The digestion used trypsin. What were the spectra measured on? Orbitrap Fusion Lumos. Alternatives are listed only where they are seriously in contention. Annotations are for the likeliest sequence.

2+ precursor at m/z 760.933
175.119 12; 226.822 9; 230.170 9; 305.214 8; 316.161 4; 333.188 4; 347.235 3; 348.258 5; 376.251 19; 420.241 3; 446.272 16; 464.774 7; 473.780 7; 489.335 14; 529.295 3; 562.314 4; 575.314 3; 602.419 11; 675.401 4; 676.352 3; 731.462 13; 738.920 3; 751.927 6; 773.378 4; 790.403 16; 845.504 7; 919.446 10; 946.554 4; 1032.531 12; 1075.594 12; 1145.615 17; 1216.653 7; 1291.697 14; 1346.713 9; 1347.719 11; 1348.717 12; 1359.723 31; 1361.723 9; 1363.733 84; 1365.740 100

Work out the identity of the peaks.
- y1, 175.119
- tag ion, 305.214
- y3-NH3, 316.161
- y3, 333.188
- a1, 348.258
- b1, 376.251
- y4, 446.272
- b2, 489.335
- y5, 575.314
- b3, 602.419
- b4, 731.462
- p-H2O++, 751.927
- y7-NH3, 773.378
- y7, 790.403
- b5, 845.504
- y8, 919.446
- b6, 946.554
- y9, 1032.531
- b7, 1075.594
- y10, 1145.615

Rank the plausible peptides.
1. [TMTpro]-ALLENTELSAR (confidence 99%)

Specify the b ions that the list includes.
b1, b2, b3, b4, b5, b6 and b7.

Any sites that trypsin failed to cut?
No missed sites.